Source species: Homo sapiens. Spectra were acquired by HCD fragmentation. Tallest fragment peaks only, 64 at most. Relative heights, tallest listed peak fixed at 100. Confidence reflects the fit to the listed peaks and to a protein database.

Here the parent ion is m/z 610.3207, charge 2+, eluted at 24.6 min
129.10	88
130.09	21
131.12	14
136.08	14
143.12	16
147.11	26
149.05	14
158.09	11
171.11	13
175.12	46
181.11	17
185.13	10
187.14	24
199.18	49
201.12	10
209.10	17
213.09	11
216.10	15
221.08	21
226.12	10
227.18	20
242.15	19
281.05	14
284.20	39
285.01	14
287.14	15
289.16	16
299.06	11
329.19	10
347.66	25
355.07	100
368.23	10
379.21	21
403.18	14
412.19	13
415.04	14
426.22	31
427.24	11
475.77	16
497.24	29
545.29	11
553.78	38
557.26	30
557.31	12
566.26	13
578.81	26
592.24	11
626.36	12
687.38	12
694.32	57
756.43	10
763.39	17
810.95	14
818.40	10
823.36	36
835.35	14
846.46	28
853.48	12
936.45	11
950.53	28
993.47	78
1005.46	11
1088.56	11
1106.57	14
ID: ILGLEHMHNR
Posterior probability: 0.99
Modifications: none; Formula: C52H86N18O14S; Residues whose order the peaks leave open: none
Interpreted peaks:
ion	m/z
y1-NH3	158.09
y1	175.12
a2	199.18
b2	227.18
b3	284.20
y2	289.16
y5++	347.66
y6-H2O++	403.18
y6++	412.19
y3	426.22
y8++	497.24
y9++	553.78
y4	557.26
y5	694.32
y6	823.36
y7	936.45
y8	993.47